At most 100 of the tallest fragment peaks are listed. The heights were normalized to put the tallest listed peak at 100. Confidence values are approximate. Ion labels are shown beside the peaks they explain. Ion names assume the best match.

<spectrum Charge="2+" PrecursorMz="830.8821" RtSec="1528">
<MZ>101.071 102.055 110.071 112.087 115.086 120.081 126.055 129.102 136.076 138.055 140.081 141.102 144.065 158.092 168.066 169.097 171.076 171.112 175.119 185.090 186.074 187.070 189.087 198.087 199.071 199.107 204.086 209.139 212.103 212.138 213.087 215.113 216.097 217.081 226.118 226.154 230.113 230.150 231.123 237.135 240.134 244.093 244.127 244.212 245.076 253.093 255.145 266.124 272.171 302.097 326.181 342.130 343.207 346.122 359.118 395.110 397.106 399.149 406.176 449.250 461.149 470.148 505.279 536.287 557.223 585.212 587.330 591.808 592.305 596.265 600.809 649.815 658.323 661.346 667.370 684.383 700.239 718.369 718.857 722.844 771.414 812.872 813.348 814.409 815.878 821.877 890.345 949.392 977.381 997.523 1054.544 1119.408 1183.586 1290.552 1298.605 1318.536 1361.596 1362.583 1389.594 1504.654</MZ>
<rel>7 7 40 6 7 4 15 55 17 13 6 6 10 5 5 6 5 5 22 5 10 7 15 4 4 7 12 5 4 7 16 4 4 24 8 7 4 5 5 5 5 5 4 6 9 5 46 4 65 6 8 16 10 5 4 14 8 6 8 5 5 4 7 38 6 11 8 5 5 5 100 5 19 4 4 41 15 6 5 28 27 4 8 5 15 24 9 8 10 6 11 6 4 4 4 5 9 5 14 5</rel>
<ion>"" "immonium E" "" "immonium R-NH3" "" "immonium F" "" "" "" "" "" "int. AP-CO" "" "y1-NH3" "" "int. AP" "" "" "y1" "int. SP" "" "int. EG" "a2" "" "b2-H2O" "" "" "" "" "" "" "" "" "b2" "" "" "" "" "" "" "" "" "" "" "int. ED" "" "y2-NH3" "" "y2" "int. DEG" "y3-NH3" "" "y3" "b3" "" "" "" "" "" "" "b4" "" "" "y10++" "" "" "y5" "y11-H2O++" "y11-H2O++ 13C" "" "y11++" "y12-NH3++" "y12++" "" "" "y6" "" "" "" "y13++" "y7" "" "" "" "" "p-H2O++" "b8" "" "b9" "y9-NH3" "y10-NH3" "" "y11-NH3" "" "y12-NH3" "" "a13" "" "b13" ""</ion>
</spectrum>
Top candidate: SEEDEGSRSPPFAPR - 99%
Modified residues: none | Precursor error: +0.5 ppm | Backbone bonds with an ion: 10 of 14 | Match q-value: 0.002 | Precursor neutral mass: 1659.750 Da | Order taken from the database: S1-E2, G6-R8, P11-F12

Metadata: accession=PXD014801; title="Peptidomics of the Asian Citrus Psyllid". Source species: Diaphorina citri. These are peptides measured without any protease digest. Mass spectrometer: Orbitrap Fusion Lumos.